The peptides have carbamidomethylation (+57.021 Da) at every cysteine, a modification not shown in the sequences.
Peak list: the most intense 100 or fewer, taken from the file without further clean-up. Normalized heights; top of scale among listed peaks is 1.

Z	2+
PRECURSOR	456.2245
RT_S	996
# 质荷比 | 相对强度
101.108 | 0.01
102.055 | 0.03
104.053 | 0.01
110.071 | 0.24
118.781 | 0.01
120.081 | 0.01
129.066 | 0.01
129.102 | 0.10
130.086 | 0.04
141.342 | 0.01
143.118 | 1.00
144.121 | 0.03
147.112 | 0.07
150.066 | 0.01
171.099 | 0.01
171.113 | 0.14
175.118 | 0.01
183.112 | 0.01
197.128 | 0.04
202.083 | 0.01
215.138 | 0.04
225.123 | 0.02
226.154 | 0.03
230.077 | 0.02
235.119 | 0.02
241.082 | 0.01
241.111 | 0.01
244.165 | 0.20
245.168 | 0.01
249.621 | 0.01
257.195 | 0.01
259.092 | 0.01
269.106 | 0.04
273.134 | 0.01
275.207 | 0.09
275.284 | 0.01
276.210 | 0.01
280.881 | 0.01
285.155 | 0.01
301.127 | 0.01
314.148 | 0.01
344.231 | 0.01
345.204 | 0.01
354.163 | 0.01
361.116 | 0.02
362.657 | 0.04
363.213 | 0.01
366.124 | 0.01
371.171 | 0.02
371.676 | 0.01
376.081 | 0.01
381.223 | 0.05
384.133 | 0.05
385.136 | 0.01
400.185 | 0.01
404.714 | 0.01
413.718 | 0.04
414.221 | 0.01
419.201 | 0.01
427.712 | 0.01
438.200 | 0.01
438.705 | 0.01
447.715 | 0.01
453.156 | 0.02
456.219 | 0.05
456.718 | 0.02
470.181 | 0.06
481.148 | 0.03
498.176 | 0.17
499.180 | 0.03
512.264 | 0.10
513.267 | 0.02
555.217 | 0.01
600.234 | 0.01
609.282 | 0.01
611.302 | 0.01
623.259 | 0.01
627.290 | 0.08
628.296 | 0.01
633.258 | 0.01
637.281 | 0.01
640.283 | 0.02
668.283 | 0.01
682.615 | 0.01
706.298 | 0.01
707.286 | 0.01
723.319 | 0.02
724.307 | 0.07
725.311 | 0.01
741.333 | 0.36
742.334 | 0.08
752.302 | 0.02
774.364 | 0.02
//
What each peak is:
* 143.118 = a2
* 741.333 = y6
* 110.071 = Imm-H
* 244.165 = y2
* 498.176 = internal NDMH
* 171.113 = b2
* 512.264 = y4
* 129.102 = y1-18
* 627.290 = y5
* 742.334 = y6 13C
* 724.307 = y6-17
* 147.112 = y1
* 381.223 = y3
* 384.133 = internal DMH
* 362.657 = y6-17^2
* 269.106 = internal MH
* 130.086 = y1-17
* 226.154 = y2-18
* 144.121 = a2 13C
* 499.180 = internal NDMH 13C
* 230.077 = internal ND
* 361.116 = internal NDM
* 371.171 = y6^2
* 235.119 = internal HP
* 723.319 = y6-18
* 513.267 = y4 13C
* 640.283 = a6
* 668.283 = b6
* 363.213 = y3-18
* 245.168 = y2 13C
* 628.296 = y5 13C
* 285.155 = b3
* 725.311 = y6-17 13C
* 241.111 = internal MH-28
* 101.108 = Imm-K
* 427.712 = y7^2
* 104.053 = Imm-M
* 609.282 = y5-18
* 400.185 = b4
* 419.201 = y7-17^2
* 385.136 = internal DMH 13C
* 202.083 = internal ND-28
* 314.148 = y5^2
Best hit: GINDMHPK
Assignment confidence: 0.99
Could also be: none
PTMs: none
Elemental formula: C38H62N12O12S
Calculated mass: 910.4331 Da
Precursor error: +1.5 ppm
From protein: Ribosomal protein L30 ferredoxin-like fold domain-containing protein (AXG93_4492s1460, A0A176W789)
Residues whose order the peaks leave open: none

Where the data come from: Material from Marchantia polymorpha was analysed. Digestion of the proteins employed trypsin. Fragmentation: HCD; instrument: Q Exactive Plus.